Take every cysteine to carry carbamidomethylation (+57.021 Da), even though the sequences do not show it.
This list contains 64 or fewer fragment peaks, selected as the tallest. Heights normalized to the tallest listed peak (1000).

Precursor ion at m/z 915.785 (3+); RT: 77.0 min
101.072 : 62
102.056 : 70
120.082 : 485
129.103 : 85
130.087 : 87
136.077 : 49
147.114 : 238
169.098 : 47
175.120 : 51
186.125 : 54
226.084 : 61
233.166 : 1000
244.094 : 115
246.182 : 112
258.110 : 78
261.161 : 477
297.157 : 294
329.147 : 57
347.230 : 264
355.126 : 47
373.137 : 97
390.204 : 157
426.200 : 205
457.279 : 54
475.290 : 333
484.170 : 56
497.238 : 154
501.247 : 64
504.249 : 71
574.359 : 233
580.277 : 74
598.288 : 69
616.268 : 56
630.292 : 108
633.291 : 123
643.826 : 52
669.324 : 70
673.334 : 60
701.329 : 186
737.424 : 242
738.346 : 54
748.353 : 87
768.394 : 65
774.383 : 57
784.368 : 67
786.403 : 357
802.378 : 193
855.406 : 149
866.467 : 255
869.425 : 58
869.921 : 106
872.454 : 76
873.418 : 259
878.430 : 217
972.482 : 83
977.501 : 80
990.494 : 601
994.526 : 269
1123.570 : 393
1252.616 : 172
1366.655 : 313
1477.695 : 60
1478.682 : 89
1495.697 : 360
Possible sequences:
* SEFLKQAWFIENEEQEYVQTVK	90%
Calculated monoisotopic mass: 2744.3334 Da
Backbone bonds with an ion: 13 of 21
Protein match: Annexin A1 (ANXA1, P04083)
Measured neutral mass: 2744.333 Da
Residues the ladder does not order: S1-W8, F9-I10
Peak assignments: 233.166 internal FL-CO, 120.082 imm F, 261.161 internal FL, 1123.570 y9, 1495.697 y12, 475.290 y4, 1366.655 y11, 994.526 y8, 347.230 y3, 866.467 y7, 737.424 y6, 147.114 y1, 574.359 y5, 878.430 y14++, 1252.616 y10, 390.204 internal EFL, 244.094 internal EN, 246.182 y2, 869.921 y14-NH3++, 373.137 internal ENE, 1478.682 y12-NH3, 130.087 y1-NH3, 748.353 y12++, 129.103 y1-H2O, 977.501 y8-NH3, 258.110 internal EQ, 504.249 internal FIEN, 102.056 imm E, 101.072 imm Q, 226.084 internal EN-H2O, 1477.695 y12-H2O, 869.425 y14-H2O++, 457.279 y4-H2O, 136.077 imm Y, 355.126 internal ENE-H2O

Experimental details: The sample originates from Homo sapiens. Sample details: material: saliva; clinical group: healthy; fraction: 1. Fragmentation = HCD.